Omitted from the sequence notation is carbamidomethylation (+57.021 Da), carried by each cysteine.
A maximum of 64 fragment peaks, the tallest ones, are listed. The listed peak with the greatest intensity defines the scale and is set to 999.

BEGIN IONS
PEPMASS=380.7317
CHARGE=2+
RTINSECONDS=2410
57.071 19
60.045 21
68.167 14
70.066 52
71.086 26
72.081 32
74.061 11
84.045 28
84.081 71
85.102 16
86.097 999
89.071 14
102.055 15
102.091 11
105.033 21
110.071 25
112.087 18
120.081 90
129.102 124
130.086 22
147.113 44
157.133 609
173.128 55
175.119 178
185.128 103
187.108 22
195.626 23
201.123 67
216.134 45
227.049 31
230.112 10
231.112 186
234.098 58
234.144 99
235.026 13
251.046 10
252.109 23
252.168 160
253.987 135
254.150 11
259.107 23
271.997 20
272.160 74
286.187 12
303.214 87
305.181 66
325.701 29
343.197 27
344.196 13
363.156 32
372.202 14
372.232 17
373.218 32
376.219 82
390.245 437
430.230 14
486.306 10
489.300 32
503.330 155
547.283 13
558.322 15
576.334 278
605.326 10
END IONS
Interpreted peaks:
- S immonium, 60.05
- K-NH3 immonium, 84.08
- L/I immonium, 86.10
- y1-H2O, 129.10
- y1-NH3, 130.09
- y1, 147.11
- a2, 157.13
- int(IS-CO), 173.13
- b2, 185.13
- int(IS), 201.12
- y2-H2O, 216.13
- int(AAS), 230.11
- y2, 234.14
- b3-H2O, 254.15
- b3, 272.16
- y3, 305.18
- int(SLAA), 343.20
- y4, 376.22
- y5, 489.30
- y6-H2O, 558.32
- y6, 576.33
Rank 1: AISLAASK (98%)
Calculated monoisotopic mass: 759.4491 Da | Precursor mass error: -0.3 ppm | Intensity explained: 57% | From protein: Large ribosomal subunit protein uL16c (rpl16, Q3C1L8) | Position in protein: 117-124 | Neutral mass: 759.449 Da | Order not shown by the fragments: A1-I2

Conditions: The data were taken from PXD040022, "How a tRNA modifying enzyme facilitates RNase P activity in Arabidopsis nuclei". The sample was taken from Nicotiana benthamiana. Sample details: material: leaves; extract: immunoprecipitation. The peptides result from digestion with trypsin. The mass spectrometer was Q Exactive.